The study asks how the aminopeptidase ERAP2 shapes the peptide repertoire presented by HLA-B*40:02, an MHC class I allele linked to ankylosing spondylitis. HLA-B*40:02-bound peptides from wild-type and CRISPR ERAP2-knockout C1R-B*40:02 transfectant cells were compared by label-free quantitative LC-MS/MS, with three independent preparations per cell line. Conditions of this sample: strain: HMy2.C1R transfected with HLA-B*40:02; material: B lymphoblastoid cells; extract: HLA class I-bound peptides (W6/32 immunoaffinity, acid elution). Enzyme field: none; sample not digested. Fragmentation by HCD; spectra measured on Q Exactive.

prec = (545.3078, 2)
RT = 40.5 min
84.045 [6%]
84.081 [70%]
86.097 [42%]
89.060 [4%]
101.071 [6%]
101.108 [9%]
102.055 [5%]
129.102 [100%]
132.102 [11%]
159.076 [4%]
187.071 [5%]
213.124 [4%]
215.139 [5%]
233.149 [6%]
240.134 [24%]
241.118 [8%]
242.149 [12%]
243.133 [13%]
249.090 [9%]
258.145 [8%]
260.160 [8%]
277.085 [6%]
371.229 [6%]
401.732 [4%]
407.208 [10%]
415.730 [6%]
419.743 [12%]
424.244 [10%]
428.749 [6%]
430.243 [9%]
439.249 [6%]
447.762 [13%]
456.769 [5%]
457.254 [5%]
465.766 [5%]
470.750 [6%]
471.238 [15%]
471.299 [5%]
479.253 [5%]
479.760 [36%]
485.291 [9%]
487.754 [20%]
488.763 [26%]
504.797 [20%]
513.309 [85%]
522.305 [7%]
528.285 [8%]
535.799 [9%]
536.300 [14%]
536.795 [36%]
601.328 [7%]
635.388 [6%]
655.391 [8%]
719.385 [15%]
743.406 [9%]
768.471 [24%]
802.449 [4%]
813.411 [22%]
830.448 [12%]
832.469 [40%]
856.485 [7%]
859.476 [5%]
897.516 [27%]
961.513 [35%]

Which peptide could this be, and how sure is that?
KELGRM[+15.9949]VQL
Assignment confidence: near certain, 99%

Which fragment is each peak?
84.045: imm. E-H2O, 84.081: imm. K-NH3, 86.097: imm. L/I, 101.071: imm. Q, 101.108: a1, 102.055: imm. E, 132.102: y1, 240.134: b2-H2O, 241.118: b2-NH3, 242.149: y2-H2O, 243.133: y2-NH3, 258.145: b2, 260.160: y2, 371.229: b3, 415.730: b7(2+), 470.750: b8-H2O(2+), 479.760: b8(2+), 513.309: parent-CH4SO(2+), 536.300: parent-H2O(2+), 536.795: parent-NH3(2+), 655.391: y6-CH4SO, 719.385: y6, 768.471: y7-CH4SO, 830.448: b7, 832.469: y7, 897.516: y8-CH4SO, 961.513: y8

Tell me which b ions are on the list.
b2, b3, b7 and b8.

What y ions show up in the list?
y1, y2, y6, y7 and y8.

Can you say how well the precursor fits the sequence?
Theory gives m/z 545.3079; the error is then -0.2 ppm.

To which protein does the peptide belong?
Transcription factor 4 (TCF4, P15884), residues 585 to 593.